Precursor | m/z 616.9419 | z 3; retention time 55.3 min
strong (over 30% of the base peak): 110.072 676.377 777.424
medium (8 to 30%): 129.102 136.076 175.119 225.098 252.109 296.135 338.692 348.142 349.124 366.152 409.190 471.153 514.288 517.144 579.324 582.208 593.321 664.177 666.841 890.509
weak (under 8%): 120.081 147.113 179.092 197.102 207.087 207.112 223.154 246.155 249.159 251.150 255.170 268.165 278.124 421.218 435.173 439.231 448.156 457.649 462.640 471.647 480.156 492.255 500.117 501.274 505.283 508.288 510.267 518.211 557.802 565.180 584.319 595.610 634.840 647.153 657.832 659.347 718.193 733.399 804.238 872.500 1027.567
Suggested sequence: HNNC(triox)M(ox)ASHLTPAVYAR
P(correct): 90%
Alternative assignments: none
Molecular formula: C75H117N25O26S2
Mass error: -0.2 ppm
Backbone bonds with an ion: 13 of 15
From protein: Creatine kinase U-type, mitochondrial (Ckmt1, P30275)
Location: 60-75
Taxon: Mus musculus
Observed mass: 1847.804 Da
Order not shown by the fragments: H1-N2, V13-Y14
Matched peaks:
- y(6), 676.38
- H immonium, 110.07
- y(7), 777.42
- y(8), 890.51
- b(4), 517.14
- Y immonium, 136.08
- y(9)^2+, 514.29
- y(1), 175.12
- y(12)^2+, 666.84
- b(3), 366.15
- y(6)^2+, 338.69
- y(11)^2+, 593.32
- b(2), 252.11
- b(8)-H2O^2+, 471.15
- b(5), 664.18
- internal-SH, 225.10
- internal-ASH, 296.14
- b(3)-NH3, 349.12
- b(3)-H2O, 348.14
- y(5), 579.32
- internal-SH-H2O, 207.09
- y(10)^2+, 557.80
- y(4), 508.29
- y(12)-CH4SO^2+, 634.84
- y(11)-H2O^2+, 584.32
- internal-HL, 251.15
- b(8)-NH3^2+, 471.65
- b(4)-NH3, 500.12
- b(8)^2+, 480.16
- internal-ASH-H2O, 278.12
- prec-CH4SO^3+, 595.61
- y(6)-NH3, 659.35
- internal-SH-CO, 197.10
- y(9), 1027.57
- b(5)-NH3, 647.15
- y(9)-H2O^2+, 505.28
- internal-HL-CO, 223.15
- y(2), 246.16
- internal-PAV, 268.17
- y(12)-H2O^2+, 657.83
- y(8)-H2O, 872.50
- internal-SHLT, 439.23
- b(6)-NH3, 718.19
- b(7)-H2O, 804.24

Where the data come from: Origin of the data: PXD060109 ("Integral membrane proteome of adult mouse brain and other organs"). This sample is of Mus musculus origin. Digestion: trypsin.